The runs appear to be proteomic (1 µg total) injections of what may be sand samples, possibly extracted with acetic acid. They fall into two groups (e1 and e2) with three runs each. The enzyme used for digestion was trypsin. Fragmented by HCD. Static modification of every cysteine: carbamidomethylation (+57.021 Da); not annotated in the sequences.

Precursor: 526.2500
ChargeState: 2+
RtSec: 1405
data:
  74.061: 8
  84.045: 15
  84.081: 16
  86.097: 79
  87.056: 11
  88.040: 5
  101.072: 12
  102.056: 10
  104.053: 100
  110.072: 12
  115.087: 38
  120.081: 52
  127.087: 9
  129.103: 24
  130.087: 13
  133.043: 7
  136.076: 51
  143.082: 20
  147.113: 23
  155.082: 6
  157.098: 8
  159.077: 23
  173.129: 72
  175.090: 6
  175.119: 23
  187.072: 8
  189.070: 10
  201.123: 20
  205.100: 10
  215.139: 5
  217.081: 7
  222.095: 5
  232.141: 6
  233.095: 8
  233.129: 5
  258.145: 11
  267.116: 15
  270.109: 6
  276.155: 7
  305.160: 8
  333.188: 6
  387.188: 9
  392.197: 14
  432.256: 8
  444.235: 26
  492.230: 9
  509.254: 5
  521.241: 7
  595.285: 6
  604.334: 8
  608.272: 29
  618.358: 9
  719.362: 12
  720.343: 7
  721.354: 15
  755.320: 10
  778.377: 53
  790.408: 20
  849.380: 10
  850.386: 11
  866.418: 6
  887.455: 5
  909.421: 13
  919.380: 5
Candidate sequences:
- AAMGLSEGGMK | 99%
Modified residues: none; Molecular formula: C42H74N12O15S2; Theoretical neutral mass: 1050.4838 Da; Cleavages seen: 7 of 10; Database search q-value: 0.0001; Order taken from the database: G8-M10
Ions assigned: 84.05 is imm E-H2O | 84.08 is imm K-NH3 | 86.10 is imm L/I | 102.06 is imm E | 104.05 is imm M | 115.09 is a2 | 129.10 is y1-H2O | 130.09 is y1-NH3 | 143.08 is b2 | 147.11 is y1 | 258.15 is int GLS | 387.19 is int GLSE | 392.20 is y4 | 521.24 is y5 | 608.27 is y6 | 721.35 is y7 | 778.38 is y8 | 909.42 is y9